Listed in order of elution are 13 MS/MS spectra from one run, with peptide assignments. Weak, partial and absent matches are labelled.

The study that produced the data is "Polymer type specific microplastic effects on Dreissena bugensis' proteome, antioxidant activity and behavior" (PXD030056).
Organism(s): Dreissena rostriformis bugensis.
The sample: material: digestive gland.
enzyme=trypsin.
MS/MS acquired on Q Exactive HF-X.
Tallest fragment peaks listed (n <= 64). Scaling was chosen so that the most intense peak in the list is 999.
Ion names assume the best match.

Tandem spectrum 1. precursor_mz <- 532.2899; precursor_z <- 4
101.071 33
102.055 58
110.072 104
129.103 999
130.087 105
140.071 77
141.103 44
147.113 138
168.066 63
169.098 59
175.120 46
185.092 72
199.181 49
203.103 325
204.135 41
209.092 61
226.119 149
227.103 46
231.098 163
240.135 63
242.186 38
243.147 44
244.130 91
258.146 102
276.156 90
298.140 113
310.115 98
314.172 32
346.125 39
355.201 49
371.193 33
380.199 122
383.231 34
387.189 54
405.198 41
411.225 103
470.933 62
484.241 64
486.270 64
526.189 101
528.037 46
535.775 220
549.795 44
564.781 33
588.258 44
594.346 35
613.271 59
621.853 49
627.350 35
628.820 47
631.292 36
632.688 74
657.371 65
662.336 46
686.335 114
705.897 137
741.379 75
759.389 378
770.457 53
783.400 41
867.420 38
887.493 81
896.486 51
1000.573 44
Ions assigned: 147.113 y(1) | 276.156 y(2) | 405.198 y(3) | 203.103 y(3)^2+ | 662.336 y(5) | 759.389 y(6) | 380.199 y(6)^2+ | 887.493 y(7) | 1000.573 y(8) | 621.853 y(10)^2+ | 657.371 y(11)^2+ | 705.897 y(12)^2+ | 470.933 y(12)^3+ | 594.346 y(15)^3+ | 632.688 y(16)^3+ | 231.098 b(2) | 346.125 b(3) | 588.258 b(5) | 129.103 y(1)-H2O | 130.087 y(1)-NH3 | 258.146 y(2)-H2O | 387.189 y(3)-H2O | 741.379 y(6)-H2O | 371.193 y(6)-H2O^2+ | 867.420 b(8)-NH3 | 528.037 precursor-NH3^4+ | 141.103 int PA-CO | 169.098 int PA | 209.092 int PE-H2O | 227.103 int PE | 242.186 int IK | 243.147 int KN | 244.130 int DK | 314.172 int AE[+14.0157]V | 355.201 int KPE | 411.225 int PAE[+14.0157]V | 484.241 int PEKE | 486.270 int DKNK | 102.055 imm(E)
Best candidate: TEDKNKPAE[+14.0157]VIKPEKEEK
Reliability: 0.85
Could also be: other (0.15)
Matched intensity: 70%
Protein: Hyaluronan/mRNA-binding protein domain-containing protein (DPMN_092745, A0A9D4R0C1)

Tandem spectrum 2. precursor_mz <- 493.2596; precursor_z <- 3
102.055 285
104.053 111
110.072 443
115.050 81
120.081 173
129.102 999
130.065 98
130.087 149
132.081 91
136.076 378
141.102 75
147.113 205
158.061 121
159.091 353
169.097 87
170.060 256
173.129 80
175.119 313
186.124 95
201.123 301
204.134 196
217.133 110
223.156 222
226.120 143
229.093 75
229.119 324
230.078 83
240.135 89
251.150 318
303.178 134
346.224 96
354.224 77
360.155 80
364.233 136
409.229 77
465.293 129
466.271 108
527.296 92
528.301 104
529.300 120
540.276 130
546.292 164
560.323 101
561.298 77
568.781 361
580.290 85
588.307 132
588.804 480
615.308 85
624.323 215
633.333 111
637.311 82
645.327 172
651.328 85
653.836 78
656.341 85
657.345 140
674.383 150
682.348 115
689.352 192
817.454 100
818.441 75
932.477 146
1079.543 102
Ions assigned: 175.119 y(1) | 303.178 y(2) | 560.323 y(4) | 689.352 y(5) | 817.454 y(6) | 409.229 y(6)^2+ | 932.477 y(7) | 1079.543 y(8) | 540.276 y(8)^2+ | 588.804 y(9)^2+ | 624.323 y(10)^2+ | 229.119 b(2) | 651.328 b(11)^2+ | 580.290 y(9)-NH3^2+ | 615.308 y(10)-H2O^2+ | 201.123 a(2) | 360.155 int PFD | 102.055 imm(E) | 120.081 imm(F)
Best candidate: VEAPFDKEKEQR at M+2
Reliability: 0.99
Could also be: none close
Matched intensity: 31%
Protein: RRM domain-containing protein (DPMN_181670, A0A9D4DFQ5)

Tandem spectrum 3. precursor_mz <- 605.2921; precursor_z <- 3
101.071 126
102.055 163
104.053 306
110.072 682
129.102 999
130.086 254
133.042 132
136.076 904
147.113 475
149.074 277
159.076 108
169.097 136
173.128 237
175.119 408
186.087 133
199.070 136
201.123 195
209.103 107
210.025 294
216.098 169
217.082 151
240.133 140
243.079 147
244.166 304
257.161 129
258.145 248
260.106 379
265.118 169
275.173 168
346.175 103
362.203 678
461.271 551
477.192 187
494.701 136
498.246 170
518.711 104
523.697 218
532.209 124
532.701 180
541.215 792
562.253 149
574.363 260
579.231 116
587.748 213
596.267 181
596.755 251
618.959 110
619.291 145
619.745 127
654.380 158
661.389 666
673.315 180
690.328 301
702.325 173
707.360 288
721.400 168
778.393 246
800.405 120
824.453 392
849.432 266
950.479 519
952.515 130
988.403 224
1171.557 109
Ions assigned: 147.113 y(1) | 275.173 y(2) | 362.203 y(3) | 461.271 y(4) | 574.363 y(5) | 661.389 y(6) | 824.453 y(7) | 498.246 b(4) | 988.403 b(9) | 494.701 b(9)^2+ | 619.745 b(11)^2+ | 129.102 y(1)-H2O | 130.086 y(1)-NH3 | 257.161 y(2)-H2O | 258.145 y(2)-NH3 | 101.071 imm(Q) | 102.055 imm(E) | 104.053 imm(M) | 110.072 imm(H) | 133.042 imm(C(cam)) | 136.076 imm(Y)
Best candidate: KTMHGGC[+57.0215]SEYSIVSQK at M+2
Reliability: 0.90
Could also be: none close
Matched intensity: 46%
Protein: Uncharacterized protein (DPMN_032298, A0A9D4M2L6)

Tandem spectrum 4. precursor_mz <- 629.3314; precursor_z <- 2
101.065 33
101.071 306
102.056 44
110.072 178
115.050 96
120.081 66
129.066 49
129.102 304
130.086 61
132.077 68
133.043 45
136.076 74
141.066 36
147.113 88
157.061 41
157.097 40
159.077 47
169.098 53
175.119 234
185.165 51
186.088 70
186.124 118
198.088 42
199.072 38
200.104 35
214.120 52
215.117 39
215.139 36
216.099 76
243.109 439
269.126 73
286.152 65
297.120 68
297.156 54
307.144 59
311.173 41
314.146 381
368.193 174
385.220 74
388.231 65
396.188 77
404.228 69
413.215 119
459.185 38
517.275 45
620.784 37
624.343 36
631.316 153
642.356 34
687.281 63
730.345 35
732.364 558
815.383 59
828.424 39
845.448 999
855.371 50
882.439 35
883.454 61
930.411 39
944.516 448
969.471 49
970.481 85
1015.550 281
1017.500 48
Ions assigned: 175.119 y(1) | 388.231 y(3) | 517.275 y(4) | 631.316 y(5) | 732.364 y(6) | 845.448 y(7) | 944.516 y(8) | 1015.550 y(9) | 115.050 b(2) | 243.109 b(3) | 314.146 b(4) | 413.215 b(5) | 828.424 y(7)-NH3 | 297.120 b(4)-NH3 | 396.188 b(5)-NH3 | 215.117 a(3) | 286.152 a(4) | 385.220 a(5) | 186.088 int GQ | 186.124 int NV-CO | 198.088 int TN-H2O | 200.104 int QA | 214.120 int NV | 215.139 int IT | 216.099 int TN | 459.185 int TNQ[+0.9840]N | 101.071 imm(Q)
Best candidate: GGQAVITNQ[+0.9840]NVR
Reliability: 0.90
Could also be: GGQAVITN[+0.9840]QNVR (0.05)
Same sequence; the site is what is uncertain.
Matched intensity: 67%
Protein: Ig-like domain-containing protein (DPMN_144864, A0A9D4F2V6)

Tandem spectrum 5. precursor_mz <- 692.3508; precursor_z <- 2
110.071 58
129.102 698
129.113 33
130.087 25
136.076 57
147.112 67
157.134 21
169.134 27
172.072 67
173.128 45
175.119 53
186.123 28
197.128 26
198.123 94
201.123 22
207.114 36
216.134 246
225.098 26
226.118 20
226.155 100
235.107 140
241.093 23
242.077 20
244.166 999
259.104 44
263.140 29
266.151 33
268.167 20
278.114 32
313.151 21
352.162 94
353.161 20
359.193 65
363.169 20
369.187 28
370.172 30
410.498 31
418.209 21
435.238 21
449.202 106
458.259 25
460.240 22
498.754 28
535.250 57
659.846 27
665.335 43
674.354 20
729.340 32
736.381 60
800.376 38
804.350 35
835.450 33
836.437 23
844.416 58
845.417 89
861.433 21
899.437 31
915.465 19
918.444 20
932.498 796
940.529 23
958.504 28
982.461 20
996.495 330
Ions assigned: 175.119 y(1) | 435.238 y(3) | 729.340 y(5) | 800.376 y(6) | 899.437 y(7) | 996.495 y(8) | 498.754 y(8)^2+ | 172.072 b(2) | 259.104 b(3) | 418.209 y(3)-NH3 | 736.381 y(6)-CH4SO | 835.450 y(7)-CH4SO | 932.498 y(8)-CH4SO | 241.093 b(3)-H2O | 242.077 b(3)-NH3 | 369.187 b(4)-H2O | 370.172 b(4)-NH3 | 659.846 precursor-CH4SO^2+ | 129.113 imm(R) | 136.076 imm(Y)
Best candidate: GNSKPVAFM[+15.9949]PYR at M+1
Reliability: 0.99
Could also be: none close
Matched intensity: 33%
Protein: Oligosaccharyltransferase complex subunit (DPMN_148156, A0A9D4F919)

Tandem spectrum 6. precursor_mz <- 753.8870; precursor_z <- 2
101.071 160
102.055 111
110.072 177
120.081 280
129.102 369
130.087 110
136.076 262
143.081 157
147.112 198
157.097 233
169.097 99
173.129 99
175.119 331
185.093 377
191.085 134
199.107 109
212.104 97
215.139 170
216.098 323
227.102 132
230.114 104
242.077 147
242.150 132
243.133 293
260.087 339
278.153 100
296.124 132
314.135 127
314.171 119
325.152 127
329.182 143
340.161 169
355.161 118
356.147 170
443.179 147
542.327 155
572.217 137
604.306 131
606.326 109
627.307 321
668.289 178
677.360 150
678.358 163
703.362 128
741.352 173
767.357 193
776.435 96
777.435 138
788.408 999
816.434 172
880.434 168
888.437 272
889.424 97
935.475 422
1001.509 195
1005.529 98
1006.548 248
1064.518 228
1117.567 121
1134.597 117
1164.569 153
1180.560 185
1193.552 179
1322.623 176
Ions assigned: 147.112 y(1) | 278.153 y(2) | 606.326 y(5) | 677.360 y(6) | 776.435 y(7) | 1005.529 y(9) | 260.087 b(3) | 129.102 y(1)-H2O | 130.087 y(1)-NH3 | 242.077 b(3)-H2O | 355.161 b(4)-H2O | 101.071 imm(Q) | 678.358 y(6) M+1 | 777.435 y(7) M+1
Best candidate: DGSIQTQVASLQMK at M+1
Reliability: 0.90
Could also be: none close
Matched intensity: 19%
Protein: Dynein heavy chain, cytoplasmic (DPMN_093307, A0A9D4R1R3)

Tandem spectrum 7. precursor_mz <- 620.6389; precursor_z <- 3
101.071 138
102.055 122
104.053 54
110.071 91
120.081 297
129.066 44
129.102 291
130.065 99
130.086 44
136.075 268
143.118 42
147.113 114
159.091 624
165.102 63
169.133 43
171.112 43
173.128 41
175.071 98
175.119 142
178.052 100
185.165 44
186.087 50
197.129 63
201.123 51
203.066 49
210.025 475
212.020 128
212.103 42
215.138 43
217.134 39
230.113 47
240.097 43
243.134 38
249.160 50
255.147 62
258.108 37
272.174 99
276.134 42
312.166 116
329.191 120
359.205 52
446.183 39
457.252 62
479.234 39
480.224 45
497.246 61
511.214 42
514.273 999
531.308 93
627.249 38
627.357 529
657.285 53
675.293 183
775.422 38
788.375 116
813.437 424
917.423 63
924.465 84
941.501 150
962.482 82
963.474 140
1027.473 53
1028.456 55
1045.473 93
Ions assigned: 175.119 y(1) | 272.174 y(2) | 329.191 y(3) | 165.102 y(3)^2+ | 457.252 y(4) | 514.273 y(5) | 627.357 y(6) | 813.437 y(7) | 941.501 y(8) | 203.066 b(2) | 446.183 b(4) | 675.293 b(6) | 788.375 b(7) | 917.423 b(8) | 1045.473 b(9) | 255.147 y(2)-NH3 | 312.166 y(3)-NH3 | 497.246 y(5)-NH3 | 924.465 y(8)-NH3 | 657.285 b(6)-H2O | 1027.473 b(9)-H2O | 1028.456 b(9)-NH3 | 175.071 a(2) | 143.118 int IG-CO | 171.112 int IG | 186.087 int GQ | 212.103 int TQ-H2O | 215.138 int LE-CO | 230.113 int TQ | 240.097 int EQ-H2O | 243.134 int LE | 258.108 int EQ | 101.071 imm(Q) | 102.055 imm(E) | 159.091 imm(W)
Best candidate: DSDKTQLEQWIGQGPR at M+2
Reliability: 0.90
Could also be: none close
Matched intensity: 63%

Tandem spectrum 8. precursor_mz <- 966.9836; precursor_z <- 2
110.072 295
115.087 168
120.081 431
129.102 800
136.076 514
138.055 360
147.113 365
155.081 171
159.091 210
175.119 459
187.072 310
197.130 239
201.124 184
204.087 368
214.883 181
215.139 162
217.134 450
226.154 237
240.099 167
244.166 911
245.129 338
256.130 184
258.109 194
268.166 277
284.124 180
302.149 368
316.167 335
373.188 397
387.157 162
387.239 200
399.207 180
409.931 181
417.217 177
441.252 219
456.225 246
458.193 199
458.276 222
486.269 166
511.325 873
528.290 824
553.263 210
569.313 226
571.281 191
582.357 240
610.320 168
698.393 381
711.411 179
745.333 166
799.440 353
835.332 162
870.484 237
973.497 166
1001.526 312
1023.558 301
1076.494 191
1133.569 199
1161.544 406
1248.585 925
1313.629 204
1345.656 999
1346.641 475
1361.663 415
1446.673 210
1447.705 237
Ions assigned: 147.113 y(1) | 244.166 y(2) | 511.325 y(5) | 582.357 y(6) | 711.411 y(7) | 1133.569 y(10) | 1248.585 y(11) | 1345.656 y(12) | 1446.673 y(13) | 268.166 b(3) | 486.269 b(5) | 129.102 y(1)-H2O | 226.154 y(2)-H2O | 569.313 b(6)-H2O | 458.276 a(5) | 302.149 int GPF | 316.167 int PFA | 373.188 int GPFA | 120.081 imm(F) | 136.076 imm(Y)
Best candidate: IGPFATPDYMQEAPGLPK at M+1
Reliability: 0.99
Could also be: none close
Matched intensity: 43%
Protein: Acetyl-coenzyme A synthetase (DPMN_081476, A0A9D3Y8W3)

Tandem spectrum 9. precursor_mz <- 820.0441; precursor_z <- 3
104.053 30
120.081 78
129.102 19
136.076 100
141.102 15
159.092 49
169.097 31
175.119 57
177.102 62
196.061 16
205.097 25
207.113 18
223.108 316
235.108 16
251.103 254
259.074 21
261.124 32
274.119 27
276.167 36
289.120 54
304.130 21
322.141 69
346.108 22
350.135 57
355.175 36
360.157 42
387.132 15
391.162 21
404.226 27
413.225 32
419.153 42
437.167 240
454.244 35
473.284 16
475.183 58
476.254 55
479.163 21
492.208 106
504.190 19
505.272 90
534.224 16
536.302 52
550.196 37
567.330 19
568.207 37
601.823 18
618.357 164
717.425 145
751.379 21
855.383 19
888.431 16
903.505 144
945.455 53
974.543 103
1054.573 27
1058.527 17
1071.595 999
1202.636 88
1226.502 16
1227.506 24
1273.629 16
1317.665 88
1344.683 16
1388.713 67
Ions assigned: 175.119 y(1) | 473.284 y(4) | 751.379 y(6) | 888.431 y(7) | 945.455 y(8) | 1058.527 y(9) | 1273.629 y(11) | 1344.683 y(12) | 550.196 b(4) | 259.074 b(2)-H2O | 346.108 b(3)-H2O | 104.053 imm(M) | 136.076 imm(Y) | 159.092 imm(W)
Best candidate: EM[+15.9949]SWIADTYANTLGHYDINAR at M+1
Reliability: 0.90
Could also be: none close
Matched intensity: 11%
Protein: glutamate dehydrogenase [NAD(P)(+)] (DPMN_024306, A0A9D4LPJ0)

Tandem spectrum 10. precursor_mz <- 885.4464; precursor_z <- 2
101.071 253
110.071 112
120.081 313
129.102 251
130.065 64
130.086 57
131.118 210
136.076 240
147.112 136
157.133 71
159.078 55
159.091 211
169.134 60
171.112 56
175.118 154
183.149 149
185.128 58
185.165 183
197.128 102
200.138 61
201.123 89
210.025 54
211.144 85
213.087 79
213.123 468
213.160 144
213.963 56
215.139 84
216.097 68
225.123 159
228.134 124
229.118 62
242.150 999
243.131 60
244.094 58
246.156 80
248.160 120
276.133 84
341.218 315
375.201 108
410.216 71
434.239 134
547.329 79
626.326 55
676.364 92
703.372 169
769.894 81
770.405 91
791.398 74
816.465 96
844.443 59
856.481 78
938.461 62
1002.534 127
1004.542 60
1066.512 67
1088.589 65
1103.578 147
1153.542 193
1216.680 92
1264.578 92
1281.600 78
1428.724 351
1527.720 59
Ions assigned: 147.112 y(1) | 248.160 y(2) | 434.239 y(3) | 547.329 y(4) | 676.364 y(5) | 791.398 y(6) | 938.461 y(7) | 1066.512 y(8) | 1153.542 y(9) | 1281.600 y(10) | 1527.720 y(12) | 242.150 b(2) | 341.218 b(3) | 703.372 b(6) | 129.102 y(1)-H2O | 130.086 y(1)-NH3 | 1264.578 y(10)-NH3 | 225.123 b(2)-NH3 | 375.201 int QVF | 101.071 imm(Q) | 120.081 imm(F) | 159.091 imm(W)
Best candidate: LQVFQSQFDELWTK at M+1
Reliability: 0.99
Could also be: none close
Matched intensity: 47%
Protein: Uncharacterized protein (DPMN_048519, A0A9D4DBR8)

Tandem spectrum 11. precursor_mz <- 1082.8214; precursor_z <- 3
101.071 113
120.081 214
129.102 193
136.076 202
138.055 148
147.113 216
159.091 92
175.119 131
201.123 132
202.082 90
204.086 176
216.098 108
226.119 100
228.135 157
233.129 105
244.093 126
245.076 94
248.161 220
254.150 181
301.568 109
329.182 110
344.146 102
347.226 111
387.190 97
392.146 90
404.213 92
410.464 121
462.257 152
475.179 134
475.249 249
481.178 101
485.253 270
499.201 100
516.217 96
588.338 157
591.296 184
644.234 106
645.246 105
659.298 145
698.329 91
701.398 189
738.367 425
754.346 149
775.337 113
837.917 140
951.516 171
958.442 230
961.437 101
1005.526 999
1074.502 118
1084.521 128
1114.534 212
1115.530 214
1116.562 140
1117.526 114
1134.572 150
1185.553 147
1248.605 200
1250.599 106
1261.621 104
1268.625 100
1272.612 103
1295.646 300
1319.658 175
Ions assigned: 147.113 y(1) | 248.161 y(2) | 347.226 y(3) | 462.257 y(4) | 591.296 y(5) | 738.367 y(6) | 1005.526 y(9) | 1134.572 y(10) | 1248.605 y(11) | 1319.658 y(12) | 202.082 b(2) | 516.217 b(5) | 129.102 y(1)-H2O | 1116.562 y(10)-H2O | 1117.526 y(10)-NH3 | 499.201 b(5)-NH3 | 775.337 b(7)-NH3 | 1074.502 b(10)-NH3 | 329.182 int GIAS | 344.146 int EDV | 392.146 int FED | 101.071 imm(Q) | 120.081 imm(F) | 136.076 imm(Y) | 159.091 imm(W)
Best candidate: SNGAWYIEGIASSGGDC[+57.0215]AQANEPGIFEDVTK at M+3
Reliability: 0.65
Could also be: SN[+0.9840]GAWYIEGIASSGGDC[+57.0215]AQANEPGIFEDVTK at M+2 (0.15); SNGAWYIEGIASSGGDC[+57.0215]AQ[+0.9840]ANEPGIFEDVTK at M+2 (0.10)
A deamidated peptide is hard to tell from a heavier isotope of the unmodified one.
Protein: Peptidase S1 domain-containing protein (DPMN_032648, A0A9D4M4C0)

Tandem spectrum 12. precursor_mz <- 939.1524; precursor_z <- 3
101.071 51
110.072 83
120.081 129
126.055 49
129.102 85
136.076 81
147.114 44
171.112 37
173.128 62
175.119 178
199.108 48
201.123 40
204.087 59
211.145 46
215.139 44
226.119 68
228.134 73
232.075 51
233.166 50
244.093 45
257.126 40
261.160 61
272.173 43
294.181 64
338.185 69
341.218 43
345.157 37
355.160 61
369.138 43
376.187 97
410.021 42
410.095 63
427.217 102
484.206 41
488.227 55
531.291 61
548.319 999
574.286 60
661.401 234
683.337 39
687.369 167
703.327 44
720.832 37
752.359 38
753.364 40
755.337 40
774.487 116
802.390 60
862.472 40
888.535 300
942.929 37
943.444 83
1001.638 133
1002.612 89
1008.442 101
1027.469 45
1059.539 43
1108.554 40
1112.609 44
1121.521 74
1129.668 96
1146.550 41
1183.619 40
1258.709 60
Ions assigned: 175.119 y(1) | 338.185 y(2) | 548.319 y(4) | 661.401 y(5) | 774.487 y(6) | 888.535 y(7) | 1129.668 y(9) | 1258.709 y(10) | 261.160 b(2) | 376.187 b(3) | 574.286 b(5) | 687.369 b(6) | 802.390 b(7) | 531.291 y(4)-NH3 | 233.166 a(2) | 171.112 int PT-CO | 199.108 int PT | 211.145 int IP | 215.139 int TL | 226.119 int PQ | 228.134 int LN | 244.093 int DQ | 257.126 int QQ | 341.218 int LNL | 355.160 int PQE | 427.217 int DPTL | 484.206 int PQEE | 683.337 int PTLDQQ | 101.071 imm(Q) | 120.081 imm(F) | 136.076 imm(Y)
Best candidate: LFDPTLDQQSGPQEEQLNLIPIYR at M+1
Reliability: 0.98
Could also be: none close
Matched intensity: 66%
Protein: CFAP61 dimerisation domain-containing protein (DPMN_101906, A0A9D4LIB0)

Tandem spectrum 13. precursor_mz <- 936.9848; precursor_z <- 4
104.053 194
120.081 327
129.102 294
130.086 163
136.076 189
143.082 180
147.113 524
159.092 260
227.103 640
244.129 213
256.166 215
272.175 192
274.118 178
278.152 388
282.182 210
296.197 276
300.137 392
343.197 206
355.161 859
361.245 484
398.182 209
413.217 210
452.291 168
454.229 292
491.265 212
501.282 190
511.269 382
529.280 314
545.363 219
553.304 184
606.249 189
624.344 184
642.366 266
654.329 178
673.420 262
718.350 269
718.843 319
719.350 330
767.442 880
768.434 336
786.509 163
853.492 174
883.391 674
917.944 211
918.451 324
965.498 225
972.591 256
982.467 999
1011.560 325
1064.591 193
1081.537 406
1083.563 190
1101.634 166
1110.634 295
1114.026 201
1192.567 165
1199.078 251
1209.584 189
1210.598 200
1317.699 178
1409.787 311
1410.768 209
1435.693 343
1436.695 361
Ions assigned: 147.113 y(1) | 278.152 y(2) | 491.265 y(4) | 654.329 y(5) | 883.391 y(7) | 982.467 y(8) | 1081.537 y(9) | 1209.584 y(10) | 1435.693 y(12) | 718.350 y(12)^2+ | 143.082 b(2) | 256.166 b(3) | 343.197 b(4) | 529.280 b(5) | 642.366 b(6) | 1011.560 b(9) | 1409.787 b(12) | 129.102 y(1)-H2O | 130.086 y(1)-NH3 | 1192.567 y(10)-NH3 | 511.269 b(5)-H2O | 624.344 b(6)-H2O | 501.282 a(5) | 296.197 int PVV | 355.161 int PEQ | 454.229 int PEQV | 104.053 imm(M) | 136.076 imm(Y) | 159.092 imm(W) | 1210.598 y(10) M+1 | 1436.695 y(12) M+1
Best candidate: AALSWILQQEIRPVVIVGC[+57.0215]SSPEQVVDNYNVMK at M+2
Reliability: 0.60
Could also be: AALSWILQQ[+0.9840]EIRPVVIVGC[+57.0215]SSPEQVVDNYNVMK at M+1 (0.20); AALSWILQ[+0.9840]QEIRPVVIVGC[+57.0215]SSPEQVVDNYNVMK at M+1 (0.20)
A deamidated peptide is hard to tell from a heavier isotope of the unmodified one.